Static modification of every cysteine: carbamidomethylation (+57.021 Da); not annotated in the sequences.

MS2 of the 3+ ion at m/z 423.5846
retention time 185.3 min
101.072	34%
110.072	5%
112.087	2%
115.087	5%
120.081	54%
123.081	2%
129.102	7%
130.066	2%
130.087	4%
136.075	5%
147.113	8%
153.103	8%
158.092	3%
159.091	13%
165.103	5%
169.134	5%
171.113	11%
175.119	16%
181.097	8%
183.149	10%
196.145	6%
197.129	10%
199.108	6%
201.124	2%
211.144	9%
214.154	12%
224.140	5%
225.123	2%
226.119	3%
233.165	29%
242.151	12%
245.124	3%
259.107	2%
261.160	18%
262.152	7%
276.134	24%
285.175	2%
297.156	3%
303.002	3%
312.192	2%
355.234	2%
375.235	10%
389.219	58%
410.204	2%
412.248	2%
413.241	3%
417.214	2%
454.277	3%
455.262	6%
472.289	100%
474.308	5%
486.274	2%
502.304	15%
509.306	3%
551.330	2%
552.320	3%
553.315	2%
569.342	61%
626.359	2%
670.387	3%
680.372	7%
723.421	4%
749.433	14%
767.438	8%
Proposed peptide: LFQLPTPPLSR [0.99]
Chemical formula: C60H97N15O15 | Calculated monoisotopic mass: 1267.7289 Da | Backbone bonds with an ion: 9 of 10
Peak annotations: 101.07 [imm Q]; 112.09 [imm R-NH3]; 120.08 [imm F]; 158.09 [y1-NH3]; 171.11 [int PT-CO]; 175.12 [y1]; 181.10 [int PT-H2O]; 183.15 [int LP-CO]; 199.11 [int PT]; 201.12 [int LS]; 211.14 [int LP]; 214.15 [int QL-CO]; 233.17 [a2]; 242.15 [int QL]; 245.12 [y2-NH3]; 261.16 [b2]; 262.15 [y2]; 276.13 [int FQ]; 285.18 [y5++]; 312.19 [int LPT]; 375.24 [y3]; 389.22 [b3]; 454.28 [y4-H2O]; 455.26 [y4-NH3]; 472.29 [y4]; 474.31 [a4]; 486.27 [int FQLP]; 502.30 [b4]; 551.33 [y5-H2O]; 552.32 [y5-NH3]; 569.34 [y5]; 670.39 [y6]; 749.43 [y7-H2O]; 767.44 [y7]

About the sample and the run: Source organism: Homo sapiens. Sample conditions: material: cell line; strain: CAOV3. Proteins were proteolysed with trypsin. Fragmentation used: HCD.